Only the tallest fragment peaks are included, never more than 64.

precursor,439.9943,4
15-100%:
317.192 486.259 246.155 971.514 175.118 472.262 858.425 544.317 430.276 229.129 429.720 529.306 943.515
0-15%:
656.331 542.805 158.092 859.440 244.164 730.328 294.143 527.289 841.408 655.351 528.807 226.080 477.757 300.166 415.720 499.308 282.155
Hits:
1. KVDRETELIENLAAR (99%)
Formula: C74H129N23O26 | Calculated monoisotopic mass: 1755.9479 Da | Error: +0.1 ppm | Intensity explained: 87% | Backbone bonds with an ion: 9 of 14 | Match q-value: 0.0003
Peak annotations:
y1-NH3: 158.092
y1: 175.118
y2-NH3: 229.129
y2: 246.155
y3-NH3: 300.166
y3: 317.192
b7++: 429.720
y4: 430.276
y12+++: 472.262
b8++: 486.259
y5-NH3: 527.289
b9++: 542.805
y5: 544.317
y6-H2O: 655.351
y6-NH3: 656.331
b7-NH3: 841.408
b7: 858.425
a8: 943.515
b8: 971.514

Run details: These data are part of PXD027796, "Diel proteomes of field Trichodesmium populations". Hand-picked colonies rinsed in filtered seawater, collected on 0.2 µm filters and flash frozen; SDS protein extraction, tube-gel trypsin digestion; 4 h C18 nanoLC gradient on a Q Exactive HF, MS1 m/z 380-1280, data-dependent acquisition. The sample: organism: Trichodesmium; material: colonies of mixed morphology; setting: open ocean surface, subtropical Atlantic; extract: SDS protein extract, tryptic digest. The proteins were cleaved with trypsin. Instrument | Q Exactive HF.